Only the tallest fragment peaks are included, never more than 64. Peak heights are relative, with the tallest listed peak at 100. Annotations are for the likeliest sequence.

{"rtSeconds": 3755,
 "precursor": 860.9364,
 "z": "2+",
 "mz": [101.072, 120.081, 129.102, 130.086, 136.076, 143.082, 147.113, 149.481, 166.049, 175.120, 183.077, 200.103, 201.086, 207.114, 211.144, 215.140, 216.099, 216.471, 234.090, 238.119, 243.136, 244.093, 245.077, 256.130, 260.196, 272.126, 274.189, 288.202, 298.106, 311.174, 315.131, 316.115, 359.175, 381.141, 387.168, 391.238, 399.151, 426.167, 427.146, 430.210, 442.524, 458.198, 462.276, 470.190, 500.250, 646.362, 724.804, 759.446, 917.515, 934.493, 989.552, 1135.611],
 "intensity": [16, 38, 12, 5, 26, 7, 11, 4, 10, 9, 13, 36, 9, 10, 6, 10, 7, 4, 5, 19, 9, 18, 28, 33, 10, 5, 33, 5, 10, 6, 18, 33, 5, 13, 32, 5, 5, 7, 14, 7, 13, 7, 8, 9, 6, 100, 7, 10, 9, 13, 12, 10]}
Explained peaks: 147.113 is y1 | 260.196 is y2 | 391.238 is y3 | 462.276 is y4 | 646.362 is y6 | 759.446 is y7 | 917.515 is y9 | 1135.611 is y11 | 200.103 is b2 | 315.131 is b3 | 129.102 is y1-H2O | 130.086 is y1-NH3 | 183.077 is b2-NH3 | 298.106 is b3-NH3 | 426.167 is b4-H2O | 427.146 is b4-NH3 | 143.082 is int AA | 201.086 is int EA | 211.144 is int LP | 216.099 is int QD-CO | 238.119 is int PSA-H2O | 244.093 is int QD | 245.077 is int DE | 256.130 is int PSA | 272.126 is int EAA | 316.115 is int DEA | 387.168 is int PSAM | 101.072 is Imm-Q | 120.081 is Imm-F
Top candidate: AQDEAAFASALPSAMLK
Confidence: 0.99
Next best: nothing close
Modifications: none | Calculated mass: 1719.8502 Da | Precursor mass error: +4.7 ppm | Share of listed intensity explained: 70% | Backbone bonds with an ion: 10 of 16 | Protein match: P83100 family protein (HMPREF9195_00864, A0AA87NV34) | Protein positions: 424-440 | Neutral mass: 1719.858 Da | Stretches of unproven order: A1-Q2, E4-A6, F7-A8, S9-A10, P12-S13

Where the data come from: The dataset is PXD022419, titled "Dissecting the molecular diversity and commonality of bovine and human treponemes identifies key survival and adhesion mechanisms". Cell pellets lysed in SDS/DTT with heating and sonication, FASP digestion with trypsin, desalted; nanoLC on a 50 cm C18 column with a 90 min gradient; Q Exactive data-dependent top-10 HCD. Digested with trypsin. Data acquired on Q Exactive.